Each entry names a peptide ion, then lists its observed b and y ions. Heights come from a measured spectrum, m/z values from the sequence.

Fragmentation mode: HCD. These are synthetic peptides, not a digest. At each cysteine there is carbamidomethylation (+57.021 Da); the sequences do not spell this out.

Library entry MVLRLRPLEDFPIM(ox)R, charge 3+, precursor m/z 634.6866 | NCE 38
<pre>
175.119 = 21% <y1>
231.116 = 11% <b2>
266.649 = 1% <y4²⁺>
340.183 = 1% <y5²⁺>
344.200 = 1% <b3>
385.247 = 8% <b6²⁺>
433.773 = 1% <b7²⁺>
435.238 = 1% <y3>
490.315 = 1% <b8²⁺>
500.301 = 4% <b4>
532.291 = 4% <y4>
554.837 = 7% <b9²⁺>
612.350 = 100% <b10²⁺>
679.360 = 4% <y5>
685.884 = 24% <b11²⁺>
701.879 = 1% <y11²⁺>
734.411 = 10% <b12²⁺>
769.487 = 2% <b6>
790.953 = 9% <b13²⁺>
794.387 = 1% <y6>
864.470 = 2% <b14²⁺>
923.429 = 1% <y7>
</pre>

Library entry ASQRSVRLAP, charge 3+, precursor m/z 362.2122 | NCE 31
<pre>
116.071 = 47% <y1>
159.076 = 5% <b2>
187.108 = 4% <y2>
393.222 = 35% <b7²⁺>
449.764 = 16% <b8²⁺>
456.293 = 5% <y4>
463.780 = 40% <y8²⁺>
485.283 = 7% <b9²⁺>
507.296 = 100% <y9²⁺>
642.393 = 8% <y6>
</pre>

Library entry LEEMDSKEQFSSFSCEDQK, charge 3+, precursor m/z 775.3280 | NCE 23
<pre>
147.113 = 4% <y1>
243.134 = 58% <b2>
275.171 = 12% <y2>
372.177 = 17% <b3>
544.222 = 5% <y9²⁺>
545.740 = 6% <b9²⁺>
617.756 = 11% <y10²⁺>
618.244 = 4% <b5>
619.274 = 11% <b10²⁺>
662.790 = 4% <b11²⁺>
679.272 = 16% <y5>
706.306 = 5% <b12²⁺>
853.870 = 19% <y14²⁺>
911.383 = 31% <y15²⁺>
913.372 = 14% <y7>
976.904 = 29% <y16²⁺>
1000.404 = 24% <y8>
1041.425 = 100% <y17²⁺>
1087.436 = 18% <y9>
1090.472 = 4% <b9>
1105.946 = 12% <y18²⁺>
</pre>

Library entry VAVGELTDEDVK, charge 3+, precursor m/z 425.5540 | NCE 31
<pre>
147.113 = 40% <y1>
171.113 = 93% <b2>
246.181 = 100% <y2>
270.181 = 2% <b3>
327.203 = 2% <b4>
361.208 = 12% <y3>
456.245 = 2% <b5>
490.251 = 26% <y4>
605.278 = 14% <y5>
706.325 = 9% <y6>
819.409 = 2% <y7>
1005.474 = 7% <y9>
</pre>

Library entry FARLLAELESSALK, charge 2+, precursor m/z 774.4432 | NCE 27
<pre>
147.113 = 77% <y1>
260.197 = 73% <y2>
331.234 = 19% <y3>
375.214 = 18% <b3>
418.266 = 19% <y4>
457.777 = 8% <b8²⁺>
505.298 = 47% <y5>
522.298 = 39% <b9²⁺>
565.814 = 18% <b10²⁺>
601.382 = 9% <b5>
634.341 = 6% <y6>
644.848 = 10% <b12²⁺>
672.419 = 11% <b6>
701.390 = 8% <b13²⁺>
747.425 = 22% <y7>
801.462 = 38% <b7>
876.467 = 11% <y8>
914.546 = 25% <b8>
947.504 = 19% <y9>
1043.588 = 54% <b9>
1060.589 = 12% <y10>
1130.620 = 19% <b10>
1173.672 = 15% <y11>
1217.652 = 18% <b11>
1288.690 = 100% <b12>
1401.774 = 81% <b13>
</pre>

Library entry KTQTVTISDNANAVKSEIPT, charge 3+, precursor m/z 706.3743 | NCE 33
<pre>
120.066 = 1% <y1>
217.118 = 100% <y2>
230.150 = 1% <b2>
358.208 = 1% <b3>
459.256 = 3% <b4>
515.282 = 1% <y10²⁺>
544.783 = 2% <b10²⁺>
558.325 = 9% <b5>
580.301 = 5% <b11²⁺>
637.323 = 1% <b12²⁺>
659.372 = 4% <b6>
672.841 = 8% <b13²⁺>
673.333 = 4% <y13²⁺>
674.372 = 3% <y6>
772.456 = 8% <b7>
773.440 = 4% <y7>
829.933 = 2% <y16²⁺>
829.939 = 2% <b16²⁺>
859.488 = 2% <b8>
880.457 = 1% <y17²⁺>
894.460 = 5% <b17²⁺>
951.002 = 2% <b18²⁺>
958.520 = 1% <y9>
974.515 = 4% <b9>
1088.558 = 2% <b10>
1159.595 = 2% <b11>
1273.638 = 1% <b12>
1344.675 = 2% <b13>
1443.744 = 2% <b14>
</pre>

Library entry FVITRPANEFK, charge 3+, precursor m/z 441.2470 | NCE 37
<pre>
147.113 = 100% <y1>
247.144 = 26% <b2>
294.181 = 80% <y2>
423.224 = 5% <y3>
431.233 = 3% <y7²⁺>
481.756 = 16% <y8²⁺>
537.267 = 3% <y4>
538.298 = 38% <y9²⁺>
587.833 = 9% <y10²⁺>
608.304 = 2% <y5>
705.357 = 24% <y6>
861.458 = 5% <y7>
962.505 = 20% <y8>
1028.552 = 3% <b9>
</pre>

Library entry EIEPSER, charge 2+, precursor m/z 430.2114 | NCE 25
<pre>
175.119 = 13% <y1>
243.134 = 11% <b2>
244.627 = 41% <y4²⁺>
304.162 = 3% <y2>
372.177 = 2% <b3>
391.194 = 11% <y3>
488.246 = 100% <y4>
617.289 = 31% <y5>
</pre>

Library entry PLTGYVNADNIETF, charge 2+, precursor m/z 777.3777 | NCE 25
<pre>
166.086 = 44% <y1>
211.144 = 10% <b2>
267.134 = 100% <y2>
312.192 = 10% <b3>
396.177 = 11% <y3>
532.277 = 18% <b5>
631.345 = 28% <b6>
745.388 = 22% <b7>
816.425 = 7% <b8>
931.452 = 13% <b9>
1045.495 = 46% <b10>
1158.579 = 35% <b11>
1287.622 = 35% <b12>
</pre>

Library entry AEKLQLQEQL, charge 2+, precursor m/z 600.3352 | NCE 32
<pre>
132.102 = 46% <y1>
201.087 = 46% <b2>
260.160 = 46% <y2>
285.666 = 3% <b5²⁺>
329.182 = 25% <b3>
342.208 = 11% <b6²⁺>
389.203 = 21% <y3>
406.237 = 17% <b7²⁺>
442.266 = 77% <b4>
470.759 = 15% <b8²⁺>
517.262 = 15% <y4>
570.325 = 100% <b5>
630.346 = 8% <y5>
683.409 = 83% <b6>
811.467 = 43% <b7>
940.510 = 35% <b8>
999.583 = 19% <y8>
1068.568 = 12% <b9>
</pre>

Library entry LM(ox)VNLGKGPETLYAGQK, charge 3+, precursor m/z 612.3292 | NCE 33
<pre>
147.113 = 21% <y1>
261.127 = 80% <b2>
275.171 = 3% <y2>
332.193 = 30% <y3>
360.195 = 14% <b3>
403.230 = 32% <y4>
474.238 = 10% <b4>
503.764 = 10% <y9²⁺>
532.275 = 6% <y10²⁺>
566.293 = 47% <y5>
587.322 = 5% <b5>
596.322 = 21% <y11²⁺>
624.833 = 36% <y12²⁺>
679.377 = 23% <y6>
681.375 = 33% <y13²⁺>
738.396 = 55% <y14²⁺>
780.425 = 31% <y7>
787.930 = 81% <y15²⁺>
829.460 = 18% <b8>
861.448 = 17% <y16²⁺>
909.468 = 9% <y8>
1006.520 = 40% <y9>
1063.542 = 100% <y10>
1191.637 = 11% <y11>
1248.658 = 22% <y12>
1361.742 = 3% <y13>
</pre>